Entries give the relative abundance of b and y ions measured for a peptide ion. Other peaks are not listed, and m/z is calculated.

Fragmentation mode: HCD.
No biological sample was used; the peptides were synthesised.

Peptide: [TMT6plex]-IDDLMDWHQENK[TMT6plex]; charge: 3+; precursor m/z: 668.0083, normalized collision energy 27
1255.598  10 "b8"
1118.539  110 "b7"
932.460  490 "b6"
884.479  30 "y5"
830.385  20 "y11++"
817.433  30 "b5"
813.875  30 "b11++"
772.872  40 "y10++"
756.853  130 "b10++"
747.420  390 "y4"
715.358  100 "y9++"
692.332  330 "b9++"
686.392  30 "b4"
658.816  20 "y8++"
628.303  290 "b8++"
619.361  290 "y3"
593.296  30 "y7++"
573.308  100 "b3"
535.783  999 "y6++"
490.319  190 "y2"
458.281  50 "b2"
442.743  290 "y5++"
376.276  50 "y1"
374.214  40 "y4++"
343.254  70 "b1"

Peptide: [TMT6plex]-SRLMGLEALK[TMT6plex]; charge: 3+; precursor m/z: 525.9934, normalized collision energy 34
1200.697  30 "b9"
1087.613  40 "b8"
1016.576  60 "b7"
859.545  80 "y6"
802.524  40 "y5"
717.428  30 "b4"
689.440  280 "y4"
600.852  140 "b9++"
560.397  719 "y3"
544.310  320 "b8++"
508.792  729 "b7++"
495.796  40 "y7++"
489.360  569 "y2"
444.270  170 "b6++"
430.276  170 "y6++"
387.728  140 "b5++"
376.276  999 "y1"
359.218  70 "b4++"
345.223  60 "y4++"
293.697  40 "b3++"
280.702  20 "y3++"
245.184  50 "y2++"
237.155  140 "b2++"

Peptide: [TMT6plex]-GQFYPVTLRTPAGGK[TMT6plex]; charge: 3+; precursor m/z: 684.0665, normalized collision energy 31
1325.810  80 "y11"
921.503  320 "b6"
882.504  220 "y14++"
818.475  320 "y13++"
759.456  500 "y6"
744.940  350 "y12++"
725.382  719 "b4"
696.896  450 "b10++"
663.409  999 "y11++"
658.409  999 "y5"
646.372  699 "b9++"
562.319  300 "b3"
561.356  160 "y4"
514.824  120 "y8++"
490.319  160 "y3"
458.282  60 "y7++"
433.297  80 "y2"
415.250  210 "b2"
380.232  60 "y6++"
376.276  230 "y1"
329.708  200 "y5++"
287.192  80 "b1"

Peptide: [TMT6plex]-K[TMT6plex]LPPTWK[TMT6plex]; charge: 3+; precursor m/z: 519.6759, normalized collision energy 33
970.592  30 "y6"
857.508  370 "y5"
760.456  280 "y4"
663.403  110 "y3"
591.376  40 "b6++"
587.428  170 "b1"
562.355  140 "y2"
498.336  130 "b5++"
429.258  609 "y5++"
399.286  220 "b3++"
380.731  90 "y4++"
376.276  150 "y1"
350.760  999 "b2++"
294.218  290 "b1++"

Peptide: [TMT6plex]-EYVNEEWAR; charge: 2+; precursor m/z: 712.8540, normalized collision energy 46
1066.495  60 "y8"
993.473  120 "b6"
903.432  40 "y7"
864.430  250 "b5"
804.363  50 "y6"
735.387  490 "b4"
621.345  470 "b3"
561.278  150 "y4"
522.276  939 "b2"
432.235  250 "y3"
359.213  979 "b1"
246.156  200 "y2"
175.119  999 "y1"

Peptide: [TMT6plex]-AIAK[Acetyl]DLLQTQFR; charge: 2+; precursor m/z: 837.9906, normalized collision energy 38
1374.774  140 "y11"
1261.690  220 "y10"
1225.735  30 "b9"
1190.653  120 "y9"
1124.688  50 "b8"
1020.547  140 "y8"
996.629  220 "b7"
905.520  599 "y7"
883.545  360 "b6"
792.436  100 "y6"
770.461  809 "b5"
679.352  100 "y5"
655.434  170 "b4"
613.371  20 "b9++"
551.294  140 "y4"
485.328  290 "b3"
450.246  80 "y3"
442.276  80 "b6++"
414.291  519 "b2"
322.187  120 "y2"
301.207  999 "b1"
175.119  380 "y1"

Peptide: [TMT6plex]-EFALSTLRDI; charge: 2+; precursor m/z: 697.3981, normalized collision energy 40
1035.583  290 "y9"
991.566  140 "b7"
888.515  250 "y8"
878.482  350 "b6"
817.478  150 "y7"
777.434  380 "b5"
704.394  170 "y6"
690.402  589 "b4"
631.851  310 "b9++"
577.318  999 "b3"
574.337  150 "b8++"
506.281  480 "b2"
359.213  639 "b1"
247.129  120 "y2"
132.102  80 "y1"

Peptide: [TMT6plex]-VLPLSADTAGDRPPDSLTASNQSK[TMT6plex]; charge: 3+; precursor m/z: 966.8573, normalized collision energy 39
1629.876  10 "y13"
1473.775  90 "y12"
1376.722  20 "y11"
1285.667  60 "y23++"
1269.689  50 "b11"
1229.125  200 "y22++"
1180.598  20 "y21++"
1164.642  160 "y9"
1124.056  30 "y20++"
1097.581  30 "b20++"
1080.540  30 "y19++"
1077.610  10 "y8"
1045.022  20 "y18++"
1026.603  20 "b8"
987.508  160 "y17++"
964.526  70 "y7"
936.984  20 "y16++"
925.556  110 "b7"
901.466  20 "y15++"
867.965  130 "b15++"
863.478  70 "y6"
815.442  190 "y13++"
810.529  20 "b6"
792.441  100 "y5"
739.492  50 "b5"
737.391  80 "y12++"
713.399  100 "b12++"
705.409  60 "y4"
652.460  70 "b4"
591.366  70 "y3"
539.375  30 "b3"
463.308  140 "y2"
442.323  659 "b2"
376.276  190 "y1"
329.239  999 "b1"